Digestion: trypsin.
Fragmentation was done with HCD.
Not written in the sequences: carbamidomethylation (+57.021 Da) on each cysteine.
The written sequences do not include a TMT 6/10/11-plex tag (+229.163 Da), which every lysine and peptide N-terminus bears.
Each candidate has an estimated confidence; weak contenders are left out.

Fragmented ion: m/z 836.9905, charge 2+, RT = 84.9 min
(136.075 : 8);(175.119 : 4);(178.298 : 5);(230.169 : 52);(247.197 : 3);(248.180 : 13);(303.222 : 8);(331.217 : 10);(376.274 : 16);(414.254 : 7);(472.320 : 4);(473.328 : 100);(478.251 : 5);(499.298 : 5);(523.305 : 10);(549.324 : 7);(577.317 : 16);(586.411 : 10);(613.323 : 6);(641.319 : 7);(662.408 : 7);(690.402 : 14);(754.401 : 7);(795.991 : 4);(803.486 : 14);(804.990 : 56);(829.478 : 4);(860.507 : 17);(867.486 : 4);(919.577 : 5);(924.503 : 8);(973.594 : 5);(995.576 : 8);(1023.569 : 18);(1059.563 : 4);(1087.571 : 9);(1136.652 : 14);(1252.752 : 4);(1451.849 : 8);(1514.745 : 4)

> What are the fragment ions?
376.274 -> y1, 473.328 -> y2, 586.411 -> y3, 919.577 -> y6, 331.217 -> b1, 478.251 -> b2, 641.319 -> b3, 754.401 -> b4, 867.486 -> b5, 924.503 -> b6, 1087.571 -> b7, 414.254 -> b2-CH4SO, 577.317 -> b3-CH4SO, 690.402 -> b4-CH4SO, 803.486 -> b5-CH4SO, 860.507 -> b6-CH4SO, 1023.569 -> b7-CH4SO, 1136.652 -> b8-CH4SO, 303.222 -> a1, 613.323 -> a3, 804.990 -> precursor-CH4SO++, 136.075 -> Imm-Y, 230.169 -> tag ion

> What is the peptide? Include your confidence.
1. TM[+15.9949]YLLGYIPK: 99%

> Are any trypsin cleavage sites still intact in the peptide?
None.